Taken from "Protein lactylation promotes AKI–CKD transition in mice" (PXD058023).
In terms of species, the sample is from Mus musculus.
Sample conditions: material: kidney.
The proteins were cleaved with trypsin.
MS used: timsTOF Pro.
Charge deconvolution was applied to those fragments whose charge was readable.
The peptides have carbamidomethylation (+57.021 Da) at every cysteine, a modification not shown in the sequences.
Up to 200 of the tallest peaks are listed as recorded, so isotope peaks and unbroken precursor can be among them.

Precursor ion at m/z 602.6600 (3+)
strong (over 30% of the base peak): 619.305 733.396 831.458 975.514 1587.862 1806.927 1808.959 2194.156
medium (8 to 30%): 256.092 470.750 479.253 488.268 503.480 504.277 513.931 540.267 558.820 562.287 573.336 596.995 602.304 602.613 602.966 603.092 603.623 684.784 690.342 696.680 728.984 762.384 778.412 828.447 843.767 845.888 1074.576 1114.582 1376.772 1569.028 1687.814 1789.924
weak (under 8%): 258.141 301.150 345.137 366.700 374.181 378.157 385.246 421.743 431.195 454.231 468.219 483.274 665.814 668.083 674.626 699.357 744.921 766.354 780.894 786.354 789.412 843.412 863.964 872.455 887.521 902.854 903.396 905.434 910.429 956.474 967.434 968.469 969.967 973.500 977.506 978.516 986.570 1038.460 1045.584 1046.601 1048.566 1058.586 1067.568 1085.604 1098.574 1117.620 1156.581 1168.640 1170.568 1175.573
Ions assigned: 504.277 (y4); 619.305 (y5 +D); 366.700 (y6(2+) +I); 831.458 (y7 +V); 1045.584 (y8 +K[hydroxyisobutyryl]); 558.820 (y9(2+) +A); 1587.862 (y13); 562.287 (b5); 690.342 (b6 +Q); 975.514 (b8 +AK[hydroxyisobutyryl]); 488.268 (b8(2+)); 1074.576 (b9 +V); 258.141 (y2-17); 301.150 (y5-18(2+)); 431.195 (b4-18); 479.253 (b8-18(2+)); 596.995 (parent-17(3+)); 385.246 (internal AK[hydroxyisobutyryl]V)
Top hit: AFTELQAK[hydroxyisobutyryl]VIDTQQK (good)
Mods: hydroxyisobutyrylation on K8
Elemental formula: C80H132N20O27
Theoretical neutral mass: 1804.9571 Da
Precursor error: +0.6 ppm
Explained intensity: 33%
Backbone bonds with an ion: 8 of 14
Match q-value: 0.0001
Species: Mus musculus
Stretches of unproven order: A1-F2, T3-L5, T12-K15